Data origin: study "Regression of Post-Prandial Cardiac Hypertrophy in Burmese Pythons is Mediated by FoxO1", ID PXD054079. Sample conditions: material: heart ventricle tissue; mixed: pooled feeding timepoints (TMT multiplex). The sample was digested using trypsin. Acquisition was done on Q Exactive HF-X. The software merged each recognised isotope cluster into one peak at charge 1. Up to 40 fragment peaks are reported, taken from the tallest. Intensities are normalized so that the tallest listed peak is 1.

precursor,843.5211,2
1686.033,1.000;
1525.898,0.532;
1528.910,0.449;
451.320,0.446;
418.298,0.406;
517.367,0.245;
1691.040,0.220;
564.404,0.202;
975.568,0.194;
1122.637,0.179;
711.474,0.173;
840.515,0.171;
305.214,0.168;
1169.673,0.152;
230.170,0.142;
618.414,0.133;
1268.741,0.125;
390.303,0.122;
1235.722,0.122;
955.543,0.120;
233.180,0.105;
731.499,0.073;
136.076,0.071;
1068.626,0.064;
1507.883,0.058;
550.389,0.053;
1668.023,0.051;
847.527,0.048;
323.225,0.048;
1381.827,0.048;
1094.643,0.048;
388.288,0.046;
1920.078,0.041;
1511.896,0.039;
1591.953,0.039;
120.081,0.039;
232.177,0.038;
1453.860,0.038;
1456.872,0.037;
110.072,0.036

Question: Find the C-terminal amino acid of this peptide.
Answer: Lysine, written K.

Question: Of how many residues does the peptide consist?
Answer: Number of residues: 9.

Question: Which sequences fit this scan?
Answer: [TMTpro]-LVTLDEFLK[TMTpro]
Match confidence: very high
Also possible: none found

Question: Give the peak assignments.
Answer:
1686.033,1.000 parent;
1525.898,0.532 unknown;
1528.910,0.449 unknown;
451.320,0.446 y1;
418.298,0.406 b1;
517.367,0.245 b2;
1691.040,0.220 unknown;
564.404,0.202 y2;
975.568,0.194 b6;
1122.637,0.179 b7;
711.474,0.173 y3;
840.515,0.171 y4;
305.214,0.168 tag ion;
1169.673,0.152 y7;
230.170,0.142 unknown;
618.414,0.133 b3;
1268.741,0.125 y8;
390.303,0.122 a1;
1235.722,0.122 b8;
955.543,0.120 y5;
233.180,0.105 unknown;
731.499,0.073 b4;
136.076,0.071 unknown;
1068.626,0.064 y6;
1507.883,0.058 unknown;
550.389,0.053 unknown;
1668.023,0.051 unknown;
847.527,0.048 unknown;
323.225,0.048 unknown;
1381.827,0.048 unknown;
1094.643,0.048 a7;
388.288,0.046 unknown;
1920.078,0.041 unknown;
1511.896,0.039 unknown;
1591.953,0.039 unknown;
120.081,0.039 imm F;
232.177,0.038 unknown;
1453.860,0.038 unknown;
1456.872,0.037 unknown;
110.072,0.036 unknown

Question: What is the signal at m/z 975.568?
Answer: The ion at m/z 975.568 is b6, corresponding to the first 6 residues (LVTLDE), charge 1+.

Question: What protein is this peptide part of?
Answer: Nucleobindin-1 (LOC103057828, A0A9F5IHT0), residues 300 to 308.

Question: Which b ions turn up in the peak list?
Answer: b1, b2, b3, b4, b6, b7 and b8.